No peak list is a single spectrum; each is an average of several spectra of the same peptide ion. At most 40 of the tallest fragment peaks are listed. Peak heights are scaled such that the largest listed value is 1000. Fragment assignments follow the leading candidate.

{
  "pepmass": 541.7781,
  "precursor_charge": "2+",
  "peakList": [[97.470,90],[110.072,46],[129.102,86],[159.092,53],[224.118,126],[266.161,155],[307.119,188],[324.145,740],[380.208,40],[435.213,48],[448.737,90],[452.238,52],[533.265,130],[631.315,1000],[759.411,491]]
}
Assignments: {"631.315": "y7", "759.411": "y8", "380.208": "y8(2+)", "448.737": "y9(2+)", "324.145": "b2", "452.238": "b3", "435.213": "b3-17", "533.265": "p-17(2+)", "266.161": "int(HK)", "110.072": "imm H", "159.092": "imm W"}
Hits:
* WHKPAGSGSR [90%]
Calculated mass: 1081.5417 Da | Matched intensity: 85% | Backbone bonds with an ion: 3 of 9 | Protein's organism: Escherichia coli | Residues whose order the peaks leave open: P4-R10

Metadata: The sample under study is from Escherichia coli. The experiment used HCD for fragmentation.